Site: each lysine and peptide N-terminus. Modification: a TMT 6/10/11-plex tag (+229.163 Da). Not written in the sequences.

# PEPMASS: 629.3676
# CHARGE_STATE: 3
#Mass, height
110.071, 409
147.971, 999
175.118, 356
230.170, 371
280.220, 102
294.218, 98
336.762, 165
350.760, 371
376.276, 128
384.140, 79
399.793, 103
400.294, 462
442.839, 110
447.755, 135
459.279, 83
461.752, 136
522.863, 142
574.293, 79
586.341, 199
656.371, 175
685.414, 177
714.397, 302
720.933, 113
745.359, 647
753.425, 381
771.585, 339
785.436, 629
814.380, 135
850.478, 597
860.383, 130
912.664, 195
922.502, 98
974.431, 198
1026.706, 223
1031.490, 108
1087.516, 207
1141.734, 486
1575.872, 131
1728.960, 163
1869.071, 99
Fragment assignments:
175.12: y1 +R
574.29: y6
745.36: y8 +GN
860.38: y9 +N[+0.9840]
974.43: y10 +N
1087.52: y11 +I
294.22: b1^2 +K
350.76: b2^2 +L
400.29: b3^2 +V
912.66: b4 +I
1026.71: b5 +N
1141.73: b6 +N[+0.9840]
685.41: b9^2 +GNG
720.93: b10^2 +A
771.59: a3
230.17: whole tag
Hits:
* KLVINN[+0.9840]GNGAVGDR: 99%
Modified residues: deamidation on N6
Chemical formula: C75[13C]8H142N22[15N]2O25
Mass error: +1.2 ppm
Share of listed intensity explained: 44%
Cleavages seen: 10 of 13
Source protein: CD44 antigen (CD44, Q28284)
Protein positions: 295-308
Precursor neutral mass: 1885.081 Da
Residues the ladder does not order: G7-N8, V11-D13

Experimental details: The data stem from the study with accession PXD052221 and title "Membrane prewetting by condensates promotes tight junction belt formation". The sample comes from Canis lupus familiaris. The sample: strain: MDCK-II. Digestion: trypsin. Acquisition was done on Orbitrap Fusion Lumos.